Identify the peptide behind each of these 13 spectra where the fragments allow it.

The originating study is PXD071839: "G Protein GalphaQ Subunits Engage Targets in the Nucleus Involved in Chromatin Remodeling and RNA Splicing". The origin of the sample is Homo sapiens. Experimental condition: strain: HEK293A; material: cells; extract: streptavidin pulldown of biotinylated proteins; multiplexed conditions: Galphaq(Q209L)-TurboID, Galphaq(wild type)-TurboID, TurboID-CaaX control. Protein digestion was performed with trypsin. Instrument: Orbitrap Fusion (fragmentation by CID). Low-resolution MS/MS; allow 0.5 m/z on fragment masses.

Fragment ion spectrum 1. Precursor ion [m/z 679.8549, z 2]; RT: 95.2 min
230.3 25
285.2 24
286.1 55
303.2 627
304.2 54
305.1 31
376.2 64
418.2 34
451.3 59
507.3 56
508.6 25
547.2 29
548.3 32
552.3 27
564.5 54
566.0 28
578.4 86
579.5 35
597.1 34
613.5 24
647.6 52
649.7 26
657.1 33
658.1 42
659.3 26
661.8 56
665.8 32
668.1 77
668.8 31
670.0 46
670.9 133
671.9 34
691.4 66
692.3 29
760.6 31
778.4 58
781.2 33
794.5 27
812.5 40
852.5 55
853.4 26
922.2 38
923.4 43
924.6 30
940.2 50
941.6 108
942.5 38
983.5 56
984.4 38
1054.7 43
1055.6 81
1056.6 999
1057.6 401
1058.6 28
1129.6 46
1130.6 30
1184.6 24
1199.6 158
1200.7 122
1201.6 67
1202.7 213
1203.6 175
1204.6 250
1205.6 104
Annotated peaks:
- 285.2: y(2)-18
- 286.1: y(2)-17
- 303.2: y(2)
- 376.2: b(1)
- 418.2: y(3)
- 507.3: b(2)
- 578.4: b(3)
- 579.5: b(3) M+1
- 670.9: precursor-18^2
- 691.4: b(4)
- 692.3: b(4) M+1
- 778.4: b(5)
- 852.5: y(7)
- 853.4: y(7) M+1
- 941.6: b(6)
- 942.5: b(6) M+1
- 983.5: y(8)
- 984.4: y(8) M+1
- 1056.6: b(7)
- 1057.6: b(7) M+1
- 1184.6: b(8)
Putative peptide: [TMTpro]-AMALSYDQR
Posterior probability: 0.99
Intensity explained: 55%; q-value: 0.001; Neutral mass: 1357.695 Da

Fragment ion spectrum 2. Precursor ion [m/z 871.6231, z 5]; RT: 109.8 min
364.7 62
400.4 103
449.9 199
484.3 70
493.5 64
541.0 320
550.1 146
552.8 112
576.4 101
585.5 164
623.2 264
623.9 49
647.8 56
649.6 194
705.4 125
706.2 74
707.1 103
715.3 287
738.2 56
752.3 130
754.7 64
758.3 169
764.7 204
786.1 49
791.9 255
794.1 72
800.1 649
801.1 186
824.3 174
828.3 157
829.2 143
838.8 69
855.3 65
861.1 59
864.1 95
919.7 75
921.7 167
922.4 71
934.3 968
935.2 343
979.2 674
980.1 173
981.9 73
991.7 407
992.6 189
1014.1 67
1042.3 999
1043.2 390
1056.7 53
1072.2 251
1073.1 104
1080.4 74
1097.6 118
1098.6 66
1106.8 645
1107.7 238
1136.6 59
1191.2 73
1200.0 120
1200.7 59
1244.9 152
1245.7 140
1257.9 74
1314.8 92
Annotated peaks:
- 364.7: b(5)^2
- 400.4: b(6)^2
- 449.9: b(7)^2
- 493.5: b(8)^2
- 541.0: y(6)^2
- 550.1: b(9)^2
- 585.5: b(10)^2
- 647.8: y(8)^2
- 649.6: b(11)^2
- 707.1: b(12)^2
- 754.7: y(10)^2
- 764.7: b(13)^2
- 800.1: b(14)^2 or y(17)^3
- 828.3: b(15)^2 or y(11)^2
- 864.1: b(16)^2
- 919.7: y(21)^3
- 921.7: b(17)^2
- 934.3: y(13)^2
- 979.2: b(18)^2
- 991.7: y(14)^2
- 1042.3: y(15)^2
- 1072.2: b(19)^2
- 1106.8: y(16)^2
- 1136.6: b(20)^2
- 1200.0: y(17)^2
- 1244.9: b(22)^2
- 1314.8: y(19)^2
Putative peptide: [TMTpro]-ASAGHAVSIAQDDAGADDWETDPDFVNDVSEK[TMTpro]EQR
Posterior probability: 0.99
Intensity explained: 60%; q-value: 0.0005; Neutral mass: 4353.079 Da

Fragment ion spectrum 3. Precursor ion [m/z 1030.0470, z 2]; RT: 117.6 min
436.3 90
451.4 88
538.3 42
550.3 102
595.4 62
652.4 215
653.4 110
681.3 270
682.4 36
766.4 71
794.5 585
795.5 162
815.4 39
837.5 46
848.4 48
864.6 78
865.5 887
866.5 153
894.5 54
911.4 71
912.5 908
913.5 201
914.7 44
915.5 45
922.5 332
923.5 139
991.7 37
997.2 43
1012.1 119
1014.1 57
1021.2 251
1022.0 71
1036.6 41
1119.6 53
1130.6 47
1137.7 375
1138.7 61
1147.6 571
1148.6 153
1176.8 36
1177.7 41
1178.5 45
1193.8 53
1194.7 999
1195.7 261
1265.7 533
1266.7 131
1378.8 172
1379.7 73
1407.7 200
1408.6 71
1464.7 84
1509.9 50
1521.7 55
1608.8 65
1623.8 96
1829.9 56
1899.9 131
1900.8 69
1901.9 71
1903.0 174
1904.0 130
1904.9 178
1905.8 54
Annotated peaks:
- 436.3: b(1)
- 451.4: y(1)
- 538.3: y(2)
- 550.3: b(2)
- 595.4: y(3)
- 652.4: y(4)
- 681.3: b(3)
- 682.4: b(3) M+1
- 766.4: a(4)
- 794.5: b(4)
- 795.5: b(4) M+1
- 815.4: y(5)
- 837.5: a(5)
- 848.4: b(5)-17
- 865.5: b(5)
- 866.5: b(5) M+1
- 912.5: y(6)
- 913.5: y(6) M+1
- 922.5: b(6)
- 923.5: b(6) M+1
- 1021.2: precursor-18^2
- 1130.6: b(8)-17
- 1137.7: y(8)
- 1138.7: y(8) M+1
- 1147.6: b(8)
- 1148.6: b(8) M+1
- 1176.8: y(9)-18
- 1177.7: y(9)-17
- 1194.7: y(9)
- 1195.7: y(9) M+1
- 1265.7: y(10)
- 1266.7: y(10) M+1
- 1378.8: y(11)
- 1407.7: b(10)
- 1408.6: b(10) M+1
- 1464.7: b(11)
- 1509.9: y(12)
- 1521.7: b(12)
- 1608.8: b(13)
- 1623.8: y(13)
Putative peptide: [TMTpro]-MNMLAGPQPYGGSK[TMTpro]
Posterior probability: 0.99
Intensity explained: 82%; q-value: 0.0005; Neutral mass: 2058.079 Da

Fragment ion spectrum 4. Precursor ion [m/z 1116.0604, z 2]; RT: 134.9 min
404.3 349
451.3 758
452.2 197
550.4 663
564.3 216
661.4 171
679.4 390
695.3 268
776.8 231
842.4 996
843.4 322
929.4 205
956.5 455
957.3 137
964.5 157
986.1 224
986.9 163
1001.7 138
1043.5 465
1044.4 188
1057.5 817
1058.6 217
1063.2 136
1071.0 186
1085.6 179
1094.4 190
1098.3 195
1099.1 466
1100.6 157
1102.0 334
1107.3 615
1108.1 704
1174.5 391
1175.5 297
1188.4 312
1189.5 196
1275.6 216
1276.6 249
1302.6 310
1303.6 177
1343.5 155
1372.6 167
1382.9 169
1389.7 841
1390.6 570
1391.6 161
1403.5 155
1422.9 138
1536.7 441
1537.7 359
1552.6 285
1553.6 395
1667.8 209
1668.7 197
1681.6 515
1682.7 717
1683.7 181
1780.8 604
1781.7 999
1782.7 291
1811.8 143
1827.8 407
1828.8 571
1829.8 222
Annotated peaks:
- 404.3: b(1)
- 451.3: y(1)
- 452.2: y(1) M+1
- 550.4: y(2)
- 564.3: b(2)
- 661.4: y(3)-18
- 679.4: y(3)
- 695.3: b(3)
- 842.4: b(4) or y(4)
- 929.4: b(5)
- 956.5: y(5)
- 957.3: y(5) M+1
- 1043.5: b(6)
- 1044.4: b(6) M+1
- 1057.5: y(6)
- 1058.6: y(6) M+1
- 1107.3: precursor-18^2
- 1174.5: b(7)
- 1175.5: b(7) M+1
- 1188.4: y(7)
- 1189.5: y(7) M+1
- 1275.6: b(8)
- 1302.6: y(8)
- 1303.6: y(8) M+1
- 1372.6: y(9)-17 or b(9)-17
- 1389.7: y(9)
- 1390.6: y(9) M+1
- 1536.7: y(10)
- 1537.7: y(10) M+1
- 1552.6: b(10)
- 1667.8: y(11)
- 1668.7: y(11) M+1
- 1681.6: b(11)
- 1780.8: b(12)
- 1827.8: y(12)
- 1828.8: y(12) M+1
Putative peptide: [TMTpro]-VC[Carbamidomethyl]MFSNMTNYEVK[TMTpro]
Posterior probability: 0.99
Intensity explained: 65%; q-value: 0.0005; Neutral mass: 2230.106 Da

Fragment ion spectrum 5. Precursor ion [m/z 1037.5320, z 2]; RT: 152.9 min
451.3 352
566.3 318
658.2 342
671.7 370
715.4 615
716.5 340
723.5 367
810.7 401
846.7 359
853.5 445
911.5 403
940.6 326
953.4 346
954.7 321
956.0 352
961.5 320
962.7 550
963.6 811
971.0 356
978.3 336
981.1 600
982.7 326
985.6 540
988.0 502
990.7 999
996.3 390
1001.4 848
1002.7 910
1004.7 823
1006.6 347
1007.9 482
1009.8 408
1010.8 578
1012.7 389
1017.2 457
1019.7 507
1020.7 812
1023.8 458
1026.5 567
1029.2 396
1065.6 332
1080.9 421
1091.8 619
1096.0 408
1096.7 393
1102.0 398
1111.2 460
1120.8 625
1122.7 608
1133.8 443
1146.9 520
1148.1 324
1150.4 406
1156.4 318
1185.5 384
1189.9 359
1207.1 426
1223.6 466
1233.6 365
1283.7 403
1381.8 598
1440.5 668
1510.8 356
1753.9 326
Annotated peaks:
- 1381.8: y(11)
Putative peptide: [TMTpro]-FIQNMIQETLDDFR
Posterior probability: 0.60
Competing matches: other [0.40]
Neutral mass: 2073.049 Da

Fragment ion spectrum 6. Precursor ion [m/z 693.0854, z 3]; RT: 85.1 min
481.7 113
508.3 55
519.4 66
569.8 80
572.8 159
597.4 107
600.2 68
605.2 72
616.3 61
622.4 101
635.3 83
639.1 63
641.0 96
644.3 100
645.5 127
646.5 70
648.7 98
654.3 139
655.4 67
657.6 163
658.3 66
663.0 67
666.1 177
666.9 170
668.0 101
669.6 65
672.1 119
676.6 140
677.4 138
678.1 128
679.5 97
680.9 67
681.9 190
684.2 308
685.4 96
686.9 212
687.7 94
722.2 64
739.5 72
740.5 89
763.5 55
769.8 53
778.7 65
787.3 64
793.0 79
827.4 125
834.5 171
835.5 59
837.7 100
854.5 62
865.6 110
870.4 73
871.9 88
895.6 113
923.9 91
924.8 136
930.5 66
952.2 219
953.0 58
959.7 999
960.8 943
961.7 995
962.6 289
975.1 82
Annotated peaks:
- 622.4: b(7)^2
- 635.3: y(5) or b(13)^3
- 763.5: y(6)
- 778.7: b(10)^2
- 834.5: y(7)
- 835.5: y(7) M+1
- 837.7: y(13)^2
- 865.6: a(3)
- 895.6: b(12)^2
- 952.2: b(13)^2
Putative peptide: [TMTpro]-VK[TMTpro]GGGHVAQIYAIR
Posterior probability: 0.90
Intensity explained: 11%; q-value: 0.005; Neutral mass: 2076.234 Da

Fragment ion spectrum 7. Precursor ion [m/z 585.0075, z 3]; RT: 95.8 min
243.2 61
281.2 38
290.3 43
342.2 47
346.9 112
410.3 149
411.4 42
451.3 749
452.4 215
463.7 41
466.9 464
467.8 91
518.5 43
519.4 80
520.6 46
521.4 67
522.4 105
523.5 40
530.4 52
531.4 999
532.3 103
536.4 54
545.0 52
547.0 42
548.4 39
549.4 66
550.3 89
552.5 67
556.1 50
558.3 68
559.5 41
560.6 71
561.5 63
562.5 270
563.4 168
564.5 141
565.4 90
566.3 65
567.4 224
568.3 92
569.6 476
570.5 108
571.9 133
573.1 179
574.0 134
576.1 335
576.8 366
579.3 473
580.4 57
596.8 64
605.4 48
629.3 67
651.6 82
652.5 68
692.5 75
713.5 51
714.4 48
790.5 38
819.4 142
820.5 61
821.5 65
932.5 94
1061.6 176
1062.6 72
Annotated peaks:
- 290.3: y(2)^2
- 346.9: y(3)^2
- 410.3: b(4)^2
- 451.3: y(1)
- 452.4: y(1) M+1
- 466.9: b(5)^2
- 522.4: b(6)-18^2
- 531.4: b(6)^2
- 692.5: y(3)
- 819.4: b(4)
- 820.5: b(4) M+1
- 821.5: y(4)
- 932.5: b(5)
- 1061.6: b(6)
- 1062.6: b(6) M+1
Putative peptide: [TMTpro]-EQQEIELQK[TMTpro]
Posterior probability: 0.99
Intensity explained: 40%; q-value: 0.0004; Neutral mass: 1752.001 Da

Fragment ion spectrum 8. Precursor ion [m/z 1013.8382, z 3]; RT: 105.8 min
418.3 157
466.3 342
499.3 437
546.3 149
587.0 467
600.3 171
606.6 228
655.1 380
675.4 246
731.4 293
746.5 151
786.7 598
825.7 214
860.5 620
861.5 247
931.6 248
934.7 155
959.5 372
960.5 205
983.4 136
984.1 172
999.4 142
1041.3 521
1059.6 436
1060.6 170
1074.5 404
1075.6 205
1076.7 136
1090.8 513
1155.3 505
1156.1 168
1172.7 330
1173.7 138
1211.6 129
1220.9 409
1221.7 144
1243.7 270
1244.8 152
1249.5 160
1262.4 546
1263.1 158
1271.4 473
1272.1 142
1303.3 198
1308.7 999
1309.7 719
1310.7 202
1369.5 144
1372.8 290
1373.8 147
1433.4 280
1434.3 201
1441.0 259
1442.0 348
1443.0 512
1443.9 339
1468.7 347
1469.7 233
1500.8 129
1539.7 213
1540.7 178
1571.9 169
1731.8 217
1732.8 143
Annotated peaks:
- 418.3: b(1)
- 466.3: b(6)^2
- 499.3: y(4)
- 546.3: b(2)
- 587.0: b(8)^2
- 600.3: y(5)
- 606.6: y(10)^2
- 675.4: b(3)
- 731.4: y(6)
- 746.5: b(4)
- 786.7: b(12)^2
- 860.5: y(7) or b(5)
- 931.6: b(6)
- 934.7: y(16)^2
- 959.5: y(8)
- 960.5: y(8) M+1
- 983.4: b(15)^2
- 1041.3: b(16)^2
- 1059.6: b(7)
- 1060.6: b(7) M+1
- 1074.5: y(9)
- 1075.6: y(9) M+1
- 1090.8: y(19)^2 or b(17)^2
- 1155.3: b(18)^2
- 1172.7: b(8)
- 1173.7: b(8) M+1
- 1211.6: y(10)
- 1220.9: b(19)^2
- 1243.7: b(9)
- 1244.8: b(9) M+1
- 1262.4: b(20)-18^2
- 1271.4: b(20)^2
- 1308.7: y(11)
- 1309.7: y(11) M+1
- 1369.5: b(22)^2
- 1372.8: b(10)
- 1373.8: b(10) M+1
- 1433.4: b(23)^2
- 1468.7: y(12)
- 1469.7: y(12) M+1
- 1500.8: b(11)
- 1539.7: y(13)
- 1540.7: y(13) M+1
- 1571.9: b(12)
- 1731.8: b(13)
- 1732.8: b(13) M+1
Putative peptide: [TMTpro]-LQEANAQLAEQAC[Carbamidomethyl]PHDVEMTPVQR
Posterior probability: 0.99
Intensity explained: 78%; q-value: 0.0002; Neutral mass: 3038.493 Da

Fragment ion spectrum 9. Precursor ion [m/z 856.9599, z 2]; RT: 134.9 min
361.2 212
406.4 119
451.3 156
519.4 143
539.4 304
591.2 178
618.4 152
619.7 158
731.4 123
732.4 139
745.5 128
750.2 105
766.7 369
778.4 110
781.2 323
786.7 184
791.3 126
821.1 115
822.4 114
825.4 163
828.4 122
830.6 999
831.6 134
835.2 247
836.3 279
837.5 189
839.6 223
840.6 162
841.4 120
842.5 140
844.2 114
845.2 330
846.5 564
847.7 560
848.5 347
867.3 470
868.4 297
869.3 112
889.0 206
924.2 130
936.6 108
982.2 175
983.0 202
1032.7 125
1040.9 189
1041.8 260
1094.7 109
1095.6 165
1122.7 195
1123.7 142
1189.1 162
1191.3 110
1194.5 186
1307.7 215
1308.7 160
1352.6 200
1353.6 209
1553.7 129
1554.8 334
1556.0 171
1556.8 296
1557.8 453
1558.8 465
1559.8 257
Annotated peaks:
- 361.2: y(3)
- 406.4: b(1)
- 519.4: b(2)
- 539.4: y(9)-18^2
- 591.2: y(5)
- 618.4: b(3)
- 731.4: b(4)
- 846.5: b(5)
- 867.3: y(7)
- 868.4: y(7) M+1
- 1095.6: y(9)
- 1122.7: b(7)
- 1123.7: b(7) M+1
- 1194.5: y(10)
- 1307.7: y(11)
- 1308.7: y(11) M+1
- 1352.6: b(9)
- 1353.6: b(9) M+1
Putative peptide: [TMTpro]-TLVLDFETEGER
Posterior probability: 0.99
Intensity explained: 28%; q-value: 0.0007; Neutral mass: 1711.905 Da

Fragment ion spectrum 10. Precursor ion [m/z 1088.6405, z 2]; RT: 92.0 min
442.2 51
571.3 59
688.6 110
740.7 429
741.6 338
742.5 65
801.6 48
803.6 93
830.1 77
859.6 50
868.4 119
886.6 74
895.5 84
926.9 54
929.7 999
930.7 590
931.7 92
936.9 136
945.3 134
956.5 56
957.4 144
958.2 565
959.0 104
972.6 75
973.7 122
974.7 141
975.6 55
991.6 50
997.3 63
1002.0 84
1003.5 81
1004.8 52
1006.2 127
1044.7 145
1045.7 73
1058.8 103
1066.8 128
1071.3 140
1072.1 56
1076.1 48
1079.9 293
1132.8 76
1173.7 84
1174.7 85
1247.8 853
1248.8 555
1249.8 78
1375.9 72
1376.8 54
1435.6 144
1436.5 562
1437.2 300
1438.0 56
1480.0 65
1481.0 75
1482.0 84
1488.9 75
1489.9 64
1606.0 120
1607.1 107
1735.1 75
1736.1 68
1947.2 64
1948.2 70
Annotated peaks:
- 571.3: b(2)
- 688.6: y(6)
- 801.6: y(7)
- 803.6: y(12)^2
- 868.4: y(13)^2
- 929.7: y(9)
- 930.7: y(9) M+1
- 945.3: b(12)^2
- 1044.7: y(10)
- 1045.7: y(10) M+1
- 1079.9: precursor-18^2
- 1132.8: b(4)
- 1173.7: y(11)
- 1247.8: b(5)
- 1248.8: b(5) M+1
- 1375.9: b(7)
- 1376.8: b(7) M+1
- 1488.9: b(8)
- 1489.9: b(8) M+1
- 1606.0: y(12)
- 1607.1: y(12) M+1
- 1735.1: y(13)
- 1736.1: y(13) M+1
Putative peptide: [TMTpro]-HEK[TMTpro]EDGAISTIVLR
Posterior probability: 0.99
Intensity explained: 48%; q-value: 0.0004; Neutral mass: 2175.266 Da

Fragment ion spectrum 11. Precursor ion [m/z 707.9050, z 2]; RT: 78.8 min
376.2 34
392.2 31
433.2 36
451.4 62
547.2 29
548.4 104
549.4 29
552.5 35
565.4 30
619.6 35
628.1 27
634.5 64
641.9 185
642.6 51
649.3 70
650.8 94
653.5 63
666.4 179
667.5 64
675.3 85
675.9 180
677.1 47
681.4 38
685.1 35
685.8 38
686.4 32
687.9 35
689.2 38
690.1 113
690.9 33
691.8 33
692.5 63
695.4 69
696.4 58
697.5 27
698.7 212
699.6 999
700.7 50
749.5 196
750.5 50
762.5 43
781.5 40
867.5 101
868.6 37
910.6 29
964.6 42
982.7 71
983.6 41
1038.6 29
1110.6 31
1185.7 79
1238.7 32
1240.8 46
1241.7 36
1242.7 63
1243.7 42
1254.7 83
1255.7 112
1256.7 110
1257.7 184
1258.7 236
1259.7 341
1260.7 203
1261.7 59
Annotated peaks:
- 376.2: b(1)
- 451.4: y(1)
- 548.4: b(3)
- 549.4: b(3) M+1
- 649.3: b(4)
- 667.5: y(3)
- 698.7: precursor-18^2
- 749.5: y(4)-17
- 750.5: y(4)-17 M+1
- 867.5: y(5)
- 868.6: y(5) M+1
- 982.7: y(6)
- 983.6: y(6) M+1
Putative peptide: [TMTpro]-AGDTVSEK[TMTpro]
Posterior probability: 0.95
Intensity explained: 19%; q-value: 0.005; Neutral mass: 1413.795 Da

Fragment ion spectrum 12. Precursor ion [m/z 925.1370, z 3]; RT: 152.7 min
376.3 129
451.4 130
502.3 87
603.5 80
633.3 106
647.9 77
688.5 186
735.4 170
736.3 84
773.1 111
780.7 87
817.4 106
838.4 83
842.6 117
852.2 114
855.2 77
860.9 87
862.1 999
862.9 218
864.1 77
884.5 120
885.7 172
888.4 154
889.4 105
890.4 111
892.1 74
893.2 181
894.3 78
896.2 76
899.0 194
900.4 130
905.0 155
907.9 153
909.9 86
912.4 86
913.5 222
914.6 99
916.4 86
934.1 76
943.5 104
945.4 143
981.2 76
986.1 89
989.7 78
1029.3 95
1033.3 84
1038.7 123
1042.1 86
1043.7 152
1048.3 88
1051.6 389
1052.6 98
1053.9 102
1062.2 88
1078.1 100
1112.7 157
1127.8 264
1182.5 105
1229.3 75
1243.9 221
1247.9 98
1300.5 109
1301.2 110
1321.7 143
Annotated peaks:
- 376.3: b(1)
- 502.3: y(4)
- 688.5: y(6)
- 735.4: b(4)
- 736.3: b(4) M+1
- 817.4: y(7)
- 862.1: b(13)^2
- 888.4: y(8)
- 889.4: y(8) M+1
- 943.5: b(14)^2
- 945.4: b(6)
- 1043.7: b(16)^2
- 1051.6: y(9)
- 1052.6: y(9) M+1
- 1078.1: b(17)-18^2
- 1127.8: b(18)-18^2
- 1243.9: b(20)^2
- 1300.5: b(21)^2
- 1321.7: y(12) or b(9)-18
Putative peptide: [TMTpro]-APMMPLSC[Carbamidomethyl]FLGNVYAESVDVLR
Posterior probability: 0.90
Intensity explained: 43%; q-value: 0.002; Neutral mass: 2772.389 Da

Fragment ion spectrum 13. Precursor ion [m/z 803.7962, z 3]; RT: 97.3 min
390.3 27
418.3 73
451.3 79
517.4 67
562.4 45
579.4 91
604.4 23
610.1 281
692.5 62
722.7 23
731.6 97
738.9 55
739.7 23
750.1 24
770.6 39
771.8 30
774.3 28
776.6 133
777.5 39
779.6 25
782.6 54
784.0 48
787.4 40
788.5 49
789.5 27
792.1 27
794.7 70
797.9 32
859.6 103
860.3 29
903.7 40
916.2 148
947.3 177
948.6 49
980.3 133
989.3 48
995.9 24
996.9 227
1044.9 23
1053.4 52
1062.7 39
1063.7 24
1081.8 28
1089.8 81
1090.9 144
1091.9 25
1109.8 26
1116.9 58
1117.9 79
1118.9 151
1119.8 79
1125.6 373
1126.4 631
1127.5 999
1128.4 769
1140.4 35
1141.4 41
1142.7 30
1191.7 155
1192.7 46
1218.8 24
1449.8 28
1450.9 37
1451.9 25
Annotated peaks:
- 390.3: a(1)
- 418.3: b(1)
- 451.3: y(1)
- 517.4: b(2)
- 562.4: y(2)-17
- 579.4: y(2)
- 604.4: b(3)
- 610.1: y(7)^2
- 692.5: y(3)
- 731.6: y(9)^2
- 738.9: b(10)^2
- 788.5: y(4)-17
- 789.5: y(4)-17 M+1
- 859.6: b(12)^2
- 860.3: y(11)^2
- 903.7: y(12)^2
- 916.2: b(13)^2
- 947.3: y(13)^2
- 948.6: b(6)
- 980.3: b(14)^2
- 996.9: y(14)^2
- 1062.7: y(6)
- 1063.7: y(6) M+1
- 1191.7: b(8)
- 1192.7: b(8) M+1
- 1218.8: y(7)
Putative peptide: [TMTpro]-LVSSQEQDREQLIQK[TMTpro]
Posterior probability: 0.99
Intensity explained: 33%; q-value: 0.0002; Neutral mass: 2408.367 Da